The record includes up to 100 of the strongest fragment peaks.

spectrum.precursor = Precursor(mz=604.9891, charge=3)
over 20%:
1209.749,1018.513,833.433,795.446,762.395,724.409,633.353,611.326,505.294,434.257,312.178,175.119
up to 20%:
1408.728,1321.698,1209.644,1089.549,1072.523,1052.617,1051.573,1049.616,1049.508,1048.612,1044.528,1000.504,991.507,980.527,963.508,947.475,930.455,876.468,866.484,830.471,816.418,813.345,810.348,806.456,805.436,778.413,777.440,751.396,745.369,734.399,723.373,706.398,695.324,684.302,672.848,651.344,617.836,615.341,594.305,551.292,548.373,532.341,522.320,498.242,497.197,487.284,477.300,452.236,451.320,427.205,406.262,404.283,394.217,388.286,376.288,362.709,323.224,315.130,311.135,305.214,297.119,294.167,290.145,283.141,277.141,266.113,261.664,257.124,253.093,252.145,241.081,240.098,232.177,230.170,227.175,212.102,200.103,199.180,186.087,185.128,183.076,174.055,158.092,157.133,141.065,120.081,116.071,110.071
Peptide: (+304.21)-EAQEANAAILADHR
Conf.: 99%
Precursor error: +0.2 ppm
Share of listed intensity explained: 74%
Organism: Mus musculus
Interpreted peaks: {"175.119": "y1+", "312.178": "y2+", "427.205": "y3+", "498.242": "y4+", "611.326": "y5+", "724.409": "y6+", "362.709": "y6++", "795.446": "y7+", "866.484": "y8+", "980.527": "y9+", "1051.573": "y10+", "434.257": "b1+", "505.294": "b2+", "633.353": "b3+", "762.395": "b4+", "833.433": "b5+", "947.475": "b6+", "1018.513": "b7+", "1089.549": "b8+", "158.092": "y1-NH3+", "294.167": "y2-H2O+", "594.305": "y5-NH3+", "706.398": "y6-H2O+", "777.440": "y7-H2O+", "778.413": "y7-NH3+", "963.508": "y9-NH3+", "487.284": "b2-H2O+", "615.341": "b3-H2O+", "745.369": "b4-NH3+", "930.455": "b6-NH3+", "1000.504": "b7-H2O+", "1072.523": "b8-NH3+", "406.262": "a1+", "477.300": "a2+", "734.399": "a4+", "805.436": "a5+", "157.133": "int. AI-CO", "185.128": "int. AI", "186.087": "int. AN", "199.180": "int. IL-CO", "200.103": "int. AQ", "227.175": "int. IL", "253.093": "int. DH", "257.124": "int. ANA", "297.119": "int. EAN-H2O", "315.130": "int. EAN", "110.071": "imm. H", "305.214": "intact tag"}

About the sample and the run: Biological source: Mus musculus. Sample conditions: strain: C57BL/6J; genotype: wild type; mixed in run: ages 6, 15, 24 and 30 months. Digestion protease: trypsin. Source instrument: Orbitrap Fusion Lumos.